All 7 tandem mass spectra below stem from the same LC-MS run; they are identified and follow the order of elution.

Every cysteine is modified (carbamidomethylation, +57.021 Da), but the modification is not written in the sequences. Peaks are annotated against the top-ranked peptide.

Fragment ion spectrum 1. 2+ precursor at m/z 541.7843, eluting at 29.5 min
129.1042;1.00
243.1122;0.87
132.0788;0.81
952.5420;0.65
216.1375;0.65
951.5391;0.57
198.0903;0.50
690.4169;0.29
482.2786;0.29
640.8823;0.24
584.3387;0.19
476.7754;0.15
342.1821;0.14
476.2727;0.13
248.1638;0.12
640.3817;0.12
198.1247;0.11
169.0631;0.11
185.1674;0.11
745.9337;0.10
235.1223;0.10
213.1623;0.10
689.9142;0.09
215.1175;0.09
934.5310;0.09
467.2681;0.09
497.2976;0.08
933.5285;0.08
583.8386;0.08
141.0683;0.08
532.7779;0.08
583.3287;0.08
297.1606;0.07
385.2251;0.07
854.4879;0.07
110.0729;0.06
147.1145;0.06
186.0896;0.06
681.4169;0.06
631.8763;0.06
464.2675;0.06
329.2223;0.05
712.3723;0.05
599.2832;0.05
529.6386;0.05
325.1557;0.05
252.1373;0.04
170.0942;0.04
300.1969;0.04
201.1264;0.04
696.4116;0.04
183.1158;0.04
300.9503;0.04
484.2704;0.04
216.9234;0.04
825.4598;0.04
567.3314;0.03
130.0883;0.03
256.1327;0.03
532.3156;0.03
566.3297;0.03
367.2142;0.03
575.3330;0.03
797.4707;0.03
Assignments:
m/z 147.1145: y1
m/z 599.2832: y5
m/z 712.3723: y6
m/z 825.4598: y7
m/z 129.1042: y1-H2O
m/z 130.0883: y1-NH3
m/z 532.7779: p-H2O²⁺
m/z 110.0729: imm. H
Peptide: QEILDEAHK
How sure: probable, 90%
Error: +12.6 ppm
Explained intensity: 14%
Cleavages seen: 4 of 8

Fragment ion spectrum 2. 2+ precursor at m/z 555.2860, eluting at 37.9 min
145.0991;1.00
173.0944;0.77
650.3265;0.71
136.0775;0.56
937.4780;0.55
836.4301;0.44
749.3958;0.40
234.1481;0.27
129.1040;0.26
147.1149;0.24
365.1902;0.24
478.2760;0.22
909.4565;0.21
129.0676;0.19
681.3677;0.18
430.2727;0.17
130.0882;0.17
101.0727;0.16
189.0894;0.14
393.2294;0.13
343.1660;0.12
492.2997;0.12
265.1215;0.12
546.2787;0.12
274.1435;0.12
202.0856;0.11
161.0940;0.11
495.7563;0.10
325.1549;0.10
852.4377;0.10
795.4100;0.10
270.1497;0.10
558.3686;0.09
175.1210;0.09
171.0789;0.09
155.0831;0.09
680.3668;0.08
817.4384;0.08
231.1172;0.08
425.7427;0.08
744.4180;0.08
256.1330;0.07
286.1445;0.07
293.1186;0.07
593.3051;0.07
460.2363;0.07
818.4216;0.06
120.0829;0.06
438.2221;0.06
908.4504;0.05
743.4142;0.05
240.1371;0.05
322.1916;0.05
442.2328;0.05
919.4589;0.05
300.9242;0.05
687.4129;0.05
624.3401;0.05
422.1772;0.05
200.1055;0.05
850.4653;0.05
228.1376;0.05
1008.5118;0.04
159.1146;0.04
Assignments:
m/z 147.1149: y1
m/z 234.1481: y2
m/z 365.1902: y3
m/z 478.2760: y4
m/z 593.3051: y5
m/z 650.3265: y6
m/z 749.3958: y7
m/z 836.4301: y8
m/z 937.4780: y9
m/z 1008.5118: y10
m/z 173.0944: b2
m/z 274.1435: b3
m/z 129.1040: y1-H2O
m/z 130.0882: y1-NH3
m/z 818.4216: y8-H2O
m/z 460.2363: y9-H2O²⁺
m/z 495.7563: y10-H2O²⁺
m/z 155.0831: b2-H2O
m/z 256.1330: b3-H2O
m/z 343.1660: b4-H2O
m/z 442.2328: b5-H2O
m/z 145.0991: a2
m/z 546.2787: p-H2O²⁺
m/z 161.0940: int(TS-CO)
m/z 171.0789: int(TS-H2O)
m/z 189.0894: int(TS)
m/z 286.1445: int(GDI)
Peptide: TATSVGDIMSK
How sure: confident, 99%
Error: +12.6 ppm
Explained intensity: 64%
Cleavages seen: 10 of 10
Likely co-fragmented peptide: AGAGGNGMVAFR, charge 2, m/z 554.28; its peaks: b2 129.0676, y1 175.1210, b3 200.1055, y2 322.1916, y3 393.2294, y4 492.2997, y6 680.3668, y9 908.4504

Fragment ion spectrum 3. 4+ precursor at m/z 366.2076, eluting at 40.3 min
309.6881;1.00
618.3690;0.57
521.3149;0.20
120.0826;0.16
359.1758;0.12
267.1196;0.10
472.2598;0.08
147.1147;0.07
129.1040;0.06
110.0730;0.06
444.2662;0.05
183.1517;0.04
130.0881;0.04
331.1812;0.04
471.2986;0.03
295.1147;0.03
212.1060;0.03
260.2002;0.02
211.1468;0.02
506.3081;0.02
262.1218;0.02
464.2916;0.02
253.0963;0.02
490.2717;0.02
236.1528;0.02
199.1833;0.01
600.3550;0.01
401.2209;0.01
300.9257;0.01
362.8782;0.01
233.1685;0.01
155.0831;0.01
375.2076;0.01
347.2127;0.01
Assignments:
m/z 147.1147: y1
m/z 260.2002: y2
m/z 471.2986: y4
m/z 236.1528: y4²⁺
m/z 362.8782: y9³⁺
m/z 401.2209: y10³⁺
m/z 129.1040: y1-H2O
m/z 130.0881: y1-NH3
m/z 233.1685: a2
m/z 110.0730: imm. H
m/z 120.0826: imm. F
Peptide: FLDHIVEHPNLK
How sure: probable, 90%
Error: +16.2 ppm
Explained intensity: 17%
Cleavages seen: 5 of 11
Likely co-fragmented peptide: IPGGFIK, charge 2, m/z 366.23; its peaks: b2 211.1468, y4 464.2916, b5 472.2598, y5 521.3149, y6 618.3690

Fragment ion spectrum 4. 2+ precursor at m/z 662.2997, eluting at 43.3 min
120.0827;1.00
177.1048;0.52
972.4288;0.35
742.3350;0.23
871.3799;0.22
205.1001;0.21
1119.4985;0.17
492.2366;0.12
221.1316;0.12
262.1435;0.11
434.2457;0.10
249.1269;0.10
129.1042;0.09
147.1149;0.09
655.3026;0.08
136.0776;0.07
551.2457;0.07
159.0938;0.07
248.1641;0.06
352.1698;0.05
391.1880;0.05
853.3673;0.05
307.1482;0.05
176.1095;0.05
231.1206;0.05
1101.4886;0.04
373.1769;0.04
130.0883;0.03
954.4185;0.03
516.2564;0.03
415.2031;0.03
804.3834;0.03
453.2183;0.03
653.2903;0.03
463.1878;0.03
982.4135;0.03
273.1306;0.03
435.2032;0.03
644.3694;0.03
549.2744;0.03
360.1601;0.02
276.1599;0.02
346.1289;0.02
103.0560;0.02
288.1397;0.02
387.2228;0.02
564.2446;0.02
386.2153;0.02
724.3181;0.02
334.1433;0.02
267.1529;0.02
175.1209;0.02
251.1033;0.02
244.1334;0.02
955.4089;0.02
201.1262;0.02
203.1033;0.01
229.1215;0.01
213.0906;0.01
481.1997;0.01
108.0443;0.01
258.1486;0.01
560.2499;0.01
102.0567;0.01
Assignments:
m/z 147.1149: y1
m/z 262.1435: y2
m/z 391.1880: y3
m/z 492.2366: y4
m/z 655.3026: y5
m/z 742.3350: y6
m/z 871.3799: y7
m/z 972.4288: y8
m/z 1119.4985: y9
m/z 560.2499: y9²⁺
m/z 205.1001: b2
m/z 352.1698: b3
m/z 453.2183: b4
m/z 129.1042: y1-H2O
m/z 130.0883: y1-NH3
m/z 244.1334: y2-H2O
m/z 373.1769: y3-H2O
m/z 724.3181: y6-H2O
m/z 853.3673: y7-H2O
m/z 954.4185: y8-H2O
m/z 955.4089: y8-NH3
m/z 1101.4886: y9-H2O
m/z 551.2457: y9-H2O²⁺
m/z 177.1048: a2
m/z 653.2903: p-H2O²⁺
m/z 221.1316: int(FT-CO)
m/z 249.1269: int(FT)
m/z 346.1289: int(TED)
m/z 481.1997: int(TESY)
m/z 102.0567: imm. E
m/z 120.0827: imm. F
m/z 136.0776: imm. Y
Peptide: GFFTESYTEDK
How sure: confident, 99%
Error: +13.7 ppm
Explained intensity: 81%
Cleavages seen: 9 of 10

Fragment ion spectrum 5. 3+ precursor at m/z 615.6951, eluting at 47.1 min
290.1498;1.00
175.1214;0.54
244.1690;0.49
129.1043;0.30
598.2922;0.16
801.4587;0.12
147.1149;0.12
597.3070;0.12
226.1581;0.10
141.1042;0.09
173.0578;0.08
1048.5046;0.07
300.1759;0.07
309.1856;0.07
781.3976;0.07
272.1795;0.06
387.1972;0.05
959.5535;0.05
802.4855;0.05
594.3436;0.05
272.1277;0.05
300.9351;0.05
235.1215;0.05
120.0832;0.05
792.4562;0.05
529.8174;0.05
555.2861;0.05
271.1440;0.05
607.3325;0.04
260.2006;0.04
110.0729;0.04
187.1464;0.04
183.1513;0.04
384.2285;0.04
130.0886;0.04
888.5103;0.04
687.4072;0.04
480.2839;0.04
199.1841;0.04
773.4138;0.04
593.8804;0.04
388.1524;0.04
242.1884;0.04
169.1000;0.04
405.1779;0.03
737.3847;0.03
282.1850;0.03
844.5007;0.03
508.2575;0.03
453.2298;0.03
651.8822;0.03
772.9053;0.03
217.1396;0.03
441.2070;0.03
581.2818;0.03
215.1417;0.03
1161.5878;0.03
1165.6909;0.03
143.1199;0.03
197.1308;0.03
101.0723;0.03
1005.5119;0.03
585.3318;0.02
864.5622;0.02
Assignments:
m/z 147.1149: y1
m/z 244.1690: y2
m/z 226.1581: b2
m/z 864.5622: b8
m/z 651.8822: b12²⁺
m/z 687.4072: b13²⁺
m/z 801.4587: b15²⁺
m/z 129.1043: y1-H2O
m/z 130.0886: y1-NH3
m/z 197.1308: b4-NH3²⁺
m/z 792.4562: b15-H2O²⁺
m/z 110.0729: imm. H
Peptide: KPAILLLDEHTAALDPK
How sure: probable, 90%
Error: +12.3 ppm
Explained intensity: 26%
Cleavages seen: 6 of 16

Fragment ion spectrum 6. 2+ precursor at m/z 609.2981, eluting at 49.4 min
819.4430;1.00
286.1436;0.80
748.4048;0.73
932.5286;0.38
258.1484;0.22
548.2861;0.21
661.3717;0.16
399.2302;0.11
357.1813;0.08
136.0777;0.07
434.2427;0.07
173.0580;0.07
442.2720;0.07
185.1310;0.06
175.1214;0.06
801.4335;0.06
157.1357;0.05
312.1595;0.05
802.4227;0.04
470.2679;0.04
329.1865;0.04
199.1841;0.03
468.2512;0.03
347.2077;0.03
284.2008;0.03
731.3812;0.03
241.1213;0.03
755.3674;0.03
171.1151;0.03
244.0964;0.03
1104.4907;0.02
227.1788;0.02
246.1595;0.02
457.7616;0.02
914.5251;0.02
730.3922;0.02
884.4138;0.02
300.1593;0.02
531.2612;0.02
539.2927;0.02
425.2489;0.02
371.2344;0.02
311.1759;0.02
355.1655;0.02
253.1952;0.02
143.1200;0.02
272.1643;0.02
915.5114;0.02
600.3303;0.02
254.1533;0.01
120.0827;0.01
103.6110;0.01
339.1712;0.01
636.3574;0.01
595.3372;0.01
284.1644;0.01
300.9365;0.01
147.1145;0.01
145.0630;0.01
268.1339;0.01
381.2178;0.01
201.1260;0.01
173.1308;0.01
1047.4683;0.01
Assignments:
m/z 147.1145: y1
m/z 595.3372: y5
m/z 755.3674: y6
m/z 884.4138: y7
m/z 1047.4683: y8
m/z 1104.4907: y9
m/z 171.1151: b2
m/z 143.1200: a2
m/z 120.0827: imm. F
m/z 136.0777: imm. Y
Peptide: LGYECGFMIK
How sure: probable, 90%
Error: +16.1 ppm
Explained intensity: 5%
Cleavages seen: 6 of 9

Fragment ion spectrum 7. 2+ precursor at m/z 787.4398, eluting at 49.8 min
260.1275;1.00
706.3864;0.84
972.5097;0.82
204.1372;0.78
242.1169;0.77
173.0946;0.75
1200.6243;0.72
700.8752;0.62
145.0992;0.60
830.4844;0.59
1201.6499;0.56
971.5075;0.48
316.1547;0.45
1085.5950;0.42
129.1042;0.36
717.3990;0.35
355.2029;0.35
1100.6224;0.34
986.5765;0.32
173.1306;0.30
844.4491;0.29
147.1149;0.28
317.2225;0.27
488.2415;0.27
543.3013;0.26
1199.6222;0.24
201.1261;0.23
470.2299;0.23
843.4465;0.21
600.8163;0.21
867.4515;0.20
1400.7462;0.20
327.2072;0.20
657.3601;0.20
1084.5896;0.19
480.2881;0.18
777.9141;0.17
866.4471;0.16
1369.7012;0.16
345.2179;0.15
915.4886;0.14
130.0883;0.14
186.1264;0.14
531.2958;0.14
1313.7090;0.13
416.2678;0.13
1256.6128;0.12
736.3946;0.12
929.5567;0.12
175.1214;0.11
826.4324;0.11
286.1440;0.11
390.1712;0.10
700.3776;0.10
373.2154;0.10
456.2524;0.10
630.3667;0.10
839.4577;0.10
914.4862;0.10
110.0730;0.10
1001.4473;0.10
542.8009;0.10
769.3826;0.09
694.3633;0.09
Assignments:
m/z 175.1214: y1
m/z 416.2678: y3
m/z 531.2958: y4
m/z 630.3667: y5
m/z 717.3990: y6
m/z 830.4844: y7
m/z 929.5567: y8
m/z 986.5765: y9
m/z 1100.6224: y10
m/z 260.1275: b3
m/z 373.2154: b4
m/z 700.3776: y6-NH3
m/z 242.1169: b3-H2O
m/z 355.2029: b4-H2O
m/z 456.2524: b5-H2O
m/z 345.2179: a4
Peptide: TGTLTNGVLSVDQIR
How sure: confident, 99%
Error: +11.4 ppm
Explained intensity: 26%
Cleavages seen: 11 of 14

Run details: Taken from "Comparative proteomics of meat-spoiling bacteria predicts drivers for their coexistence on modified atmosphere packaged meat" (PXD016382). Sample details: material: bacterial cells; medium: meat simulation medium; time: exponential growth phase. Protein digestion was performed with trypsin. Spectra were recorded on Q Exactive HF-X using HCD fragmentation.